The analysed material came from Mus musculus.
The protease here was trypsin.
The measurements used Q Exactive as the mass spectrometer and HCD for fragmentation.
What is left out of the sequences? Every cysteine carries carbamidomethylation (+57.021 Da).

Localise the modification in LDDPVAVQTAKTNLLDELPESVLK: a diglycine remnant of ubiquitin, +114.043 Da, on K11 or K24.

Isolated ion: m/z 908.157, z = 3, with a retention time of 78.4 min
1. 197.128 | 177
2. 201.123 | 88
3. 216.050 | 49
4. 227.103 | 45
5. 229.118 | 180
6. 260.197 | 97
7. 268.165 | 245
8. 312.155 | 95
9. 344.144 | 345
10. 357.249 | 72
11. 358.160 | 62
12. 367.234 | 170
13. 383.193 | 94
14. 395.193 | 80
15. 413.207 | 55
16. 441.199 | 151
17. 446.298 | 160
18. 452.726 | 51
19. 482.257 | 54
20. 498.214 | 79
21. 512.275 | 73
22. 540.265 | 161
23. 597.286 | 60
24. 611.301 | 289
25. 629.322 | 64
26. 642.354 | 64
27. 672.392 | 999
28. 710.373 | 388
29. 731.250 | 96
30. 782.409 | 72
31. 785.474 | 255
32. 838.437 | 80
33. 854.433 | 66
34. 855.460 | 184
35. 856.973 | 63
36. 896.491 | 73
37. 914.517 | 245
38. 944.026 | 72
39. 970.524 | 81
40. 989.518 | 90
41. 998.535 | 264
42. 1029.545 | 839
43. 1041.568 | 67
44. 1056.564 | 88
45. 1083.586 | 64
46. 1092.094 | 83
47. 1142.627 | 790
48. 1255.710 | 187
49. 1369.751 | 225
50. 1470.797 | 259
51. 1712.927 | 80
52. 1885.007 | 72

A fit to y6 at 672.392, y9 at 1029.545 and y10 at 1142.627 is obtained with K11 and not with K24. The modification sits at K11, so the peptide is LDDPVAVQTAK[GG]TNLLDELPESVLK.

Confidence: near certain
Fragment assignments:
- PV internal, 197.128
- a2, 201.123
- PE internal, 227.103
- b2, 229.118
- y2, 260.197
- PVA internal, 268.165
- DPV internal, 312.155
- b3, 344.144
- LDE internal, 358.160
- PVAV internal, 367.234
- DPVA internal, 383.193
- b4, 441.199
- y4, 446.298
- b5, 540.265
- b6, 611.301
- y6, 672.392
- b7, 710.373
- b14-NH3²⁺, 782.409
- y7, 785.474
- b8, 838.437
- y14²⁺, 856.973
- y8, 914.517
- y17-NH3²⁺, 998.535
- y9, 1029.545
- y19-NH3²⁺, 1083.586
- y19²⁺, 1092.094
- y10, 1142.627
- y11, 1255.710
- y12, 1369.751
- y13, 1470.797
- y14, 1712.927
- y16, 1885.007